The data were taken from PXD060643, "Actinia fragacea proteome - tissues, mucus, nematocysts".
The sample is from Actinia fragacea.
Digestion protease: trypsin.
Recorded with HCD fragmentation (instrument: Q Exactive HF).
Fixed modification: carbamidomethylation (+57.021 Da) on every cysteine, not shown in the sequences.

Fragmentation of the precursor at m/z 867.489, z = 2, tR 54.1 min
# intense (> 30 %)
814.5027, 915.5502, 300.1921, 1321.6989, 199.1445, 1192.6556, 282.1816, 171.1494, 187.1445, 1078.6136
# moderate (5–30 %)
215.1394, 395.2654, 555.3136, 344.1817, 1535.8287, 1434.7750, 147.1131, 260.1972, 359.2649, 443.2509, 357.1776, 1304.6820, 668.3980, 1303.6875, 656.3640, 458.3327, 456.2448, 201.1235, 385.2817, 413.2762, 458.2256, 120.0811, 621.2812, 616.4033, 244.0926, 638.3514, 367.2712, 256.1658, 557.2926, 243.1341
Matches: {"VVTIENYTPTGTVVIK": "high"}
Elemental formula: C79H132N18O25
Calculated monoisotopic mass: 1732.9611 Da
Backbone bonds with an ion: 12 of 15
Protein match: Protocadherin-like protein (LOC116305383, A0A6P8IZC5)
Fragment ions:
  147.1131 y1 +K
  260.1972 y2 +I
  359.2649 y3 +V
  458.3327 y4 +V
  616.4033 y6 +GT
  814.5027 y8 +PT
  915.5502 y9 +T
  1078.6136 y10 +Y
  1192.6556 y11 +N
  1321.6989 y12 +E
  1434.7750 y13 +I
  1535.8287 y14 +T
  199.1445 b2 +VV
  300.1921 b3 +T
  413.2762 b4 +I
  656.3640 b6 +EN
  1303.6875 y12-18
  1304.6820 y12-17
  282.1816 b3-18
  395.2654 b4-18
  638.3514 b6-18
  171.1494 a2
  385.2817 a4
  187.1445 internal TI-28
  201.1235 internal VT
  215.1394 internal TI
  243.1341 internal IE
  244.0926 internal EN
  344.1817 internal TIE
  357.1776 internal IEN
  443.2509 internal VTIE
  456.2448 internal PTGTV
  458.2256 internal TIEN
  555.3136 internal PTGTVV